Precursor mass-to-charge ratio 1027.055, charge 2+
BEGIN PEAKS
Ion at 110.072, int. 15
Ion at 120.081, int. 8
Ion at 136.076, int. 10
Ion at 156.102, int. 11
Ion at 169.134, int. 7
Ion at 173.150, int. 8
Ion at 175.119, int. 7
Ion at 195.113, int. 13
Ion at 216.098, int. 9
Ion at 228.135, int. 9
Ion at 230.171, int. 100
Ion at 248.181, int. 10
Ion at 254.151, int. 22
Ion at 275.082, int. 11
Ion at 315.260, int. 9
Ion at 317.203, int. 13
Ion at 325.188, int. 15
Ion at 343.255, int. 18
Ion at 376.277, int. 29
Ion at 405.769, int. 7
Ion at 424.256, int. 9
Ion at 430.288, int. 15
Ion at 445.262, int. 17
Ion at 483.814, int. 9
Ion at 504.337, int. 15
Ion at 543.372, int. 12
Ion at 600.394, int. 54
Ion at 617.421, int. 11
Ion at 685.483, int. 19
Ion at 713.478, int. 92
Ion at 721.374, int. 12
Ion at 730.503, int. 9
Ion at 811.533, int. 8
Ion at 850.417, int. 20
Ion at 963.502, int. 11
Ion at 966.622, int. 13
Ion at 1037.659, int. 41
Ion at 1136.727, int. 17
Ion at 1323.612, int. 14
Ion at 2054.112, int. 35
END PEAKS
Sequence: (tmt)-SQFEELC(cam)AELLQK(tmt)
Reliability: 99%
Intensity explained: 53%
Backbone bonds with an ion: 9 of 12
Protein match: Heat shock protein 105 kDa (HSPH1, Q92598)
Position in protein: 304-316
Neutral mass: 2052.095 Da
Stretches of unproven order: F3-E4, C7-E9
Fragment annotation: 376.277 y1, 504.337 y2, 617.421 y3, 730.503 y4, 317.203 b1, 445.262 b2, 721.374 b4, 850.417 b5, 963.502 b6, 1323.612 b9, 600.394 y3-NH3, 713.478 y4-NH3, 120.081 imm. F, 230.171 whole tag

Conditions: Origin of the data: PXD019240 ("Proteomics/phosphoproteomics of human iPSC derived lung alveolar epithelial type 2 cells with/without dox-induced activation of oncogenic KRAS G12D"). Sampled organism(s): Homo sapiens. Recorded for this sample: strain: iPSC line with NKX2-1 GFP and SFTPC tdTomato reporters; material: iPSC-derived alveolar epithelial type 2 cells; genotype: doxycycline-inducible KRAS G12D in AAVS1; extract: whole proteome; tmt mix: doxycycline vs vehicle. The protein sample was treated with trypsin for digestion. Recorded on Q Exactive HF-X. The peak lists were processed by MaxQuant, which moves fragments of known charge to their 1+ m/z.